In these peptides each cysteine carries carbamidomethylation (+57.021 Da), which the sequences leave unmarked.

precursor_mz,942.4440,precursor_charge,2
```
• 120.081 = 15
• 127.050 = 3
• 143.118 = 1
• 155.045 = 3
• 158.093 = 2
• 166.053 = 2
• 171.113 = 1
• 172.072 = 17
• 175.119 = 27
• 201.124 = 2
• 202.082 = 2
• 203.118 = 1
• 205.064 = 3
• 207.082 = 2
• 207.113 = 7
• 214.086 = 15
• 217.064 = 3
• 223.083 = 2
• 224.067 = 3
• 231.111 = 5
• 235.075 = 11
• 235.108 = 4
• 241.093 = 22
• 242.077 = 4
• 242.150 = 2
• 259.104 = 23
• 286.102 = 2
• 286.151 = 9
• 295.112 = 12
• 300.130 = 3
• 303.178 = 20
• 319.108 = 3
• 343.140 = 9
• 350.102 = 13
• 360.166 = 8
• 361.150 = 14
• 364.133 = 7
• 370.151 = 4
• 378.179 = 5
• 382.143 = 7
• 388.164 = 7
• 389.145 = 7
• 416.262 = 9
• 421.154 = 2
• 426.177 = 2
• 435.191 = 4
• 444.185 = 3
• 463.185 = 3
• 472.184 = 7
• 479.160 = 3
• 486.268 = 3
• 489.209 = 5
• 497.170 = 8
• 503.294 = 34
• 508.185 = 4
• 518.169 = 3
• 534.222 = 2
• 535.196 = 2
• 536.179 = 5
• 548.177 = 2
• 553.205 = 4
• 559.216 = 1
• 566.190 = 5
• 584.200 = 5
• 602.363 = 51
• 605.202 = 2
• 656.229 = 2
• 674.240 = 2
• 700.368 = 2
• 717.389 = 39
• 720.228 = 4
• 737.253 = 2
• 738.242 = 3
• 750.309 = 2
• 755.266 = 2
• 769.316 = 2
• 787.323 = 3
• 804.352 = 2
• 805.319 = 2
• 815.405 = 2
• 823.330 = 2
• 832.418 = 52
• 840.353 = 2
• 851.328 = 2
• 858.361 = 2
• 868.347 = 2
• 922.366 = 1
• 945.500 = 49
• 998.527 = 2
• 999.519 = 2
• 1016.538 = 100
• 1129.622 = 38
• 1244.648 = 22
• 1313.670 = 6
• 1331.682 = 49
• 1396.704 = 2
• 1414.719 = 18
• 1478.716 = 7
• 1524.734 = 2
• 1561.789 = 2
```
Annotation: 175.12 (y1+ +R), 303.18 (y2+ +Q), 416.26 (y3+ +I), 503.29 (y4+ +S), 602.36 (y5+ +V), 717.39 (y6+ +D), 832.42 (y7+ +D), 945.50 (y8+ +I), 1016.54 (y9+ +A), 1129.62 (y10+ +I), 1244.65 (y11+ +D), 1331.68 (y12+ +S), 1478.72 (y13+ +M[+15.9949]), 172.07 (b2+ +GN), 259.10 (b3+ +S), 553.21 (b5+ +FM[+15.9949]), 755.27 (b7+ +SD), 868.35 (b8+ +I), 158.09 (y1-NH3+), 286.15 (y2-NH3+), 486.27 (y4-NH3+), 700.37 (y6-NH3+), 998.53 (y9-H2O+), 999.52 (y9-NH3+), 1313.67 (y12-H2O+), 1414.72 (y13-CH4SO+), 1561.79 (y14-CH4SO+), 155.05 (b2-NH3+), 241.09 (b3-H2O+), 242.08 (b3-NH3+), 388.16 (b4-H2O+), 389.15 (b4-NH3+), 489.21 (b5-CH4SO+), 535.20 (b5-H2O+), 536.18 (b5-NH3+), 737.25 (b7-H2O+), 738.24 (b7-NH3+), 804.35 (b8-CH4SO+), 851.33 (b8-NH3+), 922.37 (b9-NH3+), 231.11 (a3+), 840.35 (a8+), 201.12 (SI internal), 202.08 (NS internal), 207.08 (M[+15.9949]S-CO internal), 207.11 (SF-CO internal), 217.06 (M[+15.9949]S-H2O internal), 235.08 (M[+15.9949]S internal), 235.11 (SF internal), 242.15 (IQ internal), 295.11 (FM[+15.9949] internal), 350.10 (M[+15.9949]SD internal), 364.13 (SFM[+15.9949]-H2O internal), 382.14 (SFM[+15.9949] internal), 463.19 (M[+15.9949]SDI internal), 497.17 (FM[+15.9949]SD internal), 120.08 (immonium F)
Peptide matches:
- GNSFM[+15.9949]SDIAIDDVSIQR, 99%
Chemical formula: C78H126N22O30S; Backbone bonds with an ion: 15 of 16; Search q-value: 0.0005; Measured neutral mass: 1882.873 Da; Residues the ladder does not order: G1-N2

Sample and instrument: Species listed for the study: Spodoptera frugiperda and Trichoplusia ni. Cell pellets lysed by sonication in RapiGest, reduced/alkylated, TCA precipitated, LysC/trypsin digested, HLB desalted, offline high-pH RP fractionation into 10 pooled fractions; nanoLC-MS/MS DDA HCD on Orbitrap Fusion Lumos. Sample conditions: strain: Sf21; material: cells; extract: tryptic peptides, high pH reversed-phase prefractionated; method: MaxQuant Andromeda peak list, HCD FTMS. Cleaved with trypsin. These are deconvoluted peaks, so an ion of higher charge, the precursor included, can appear at its 1+ m/z.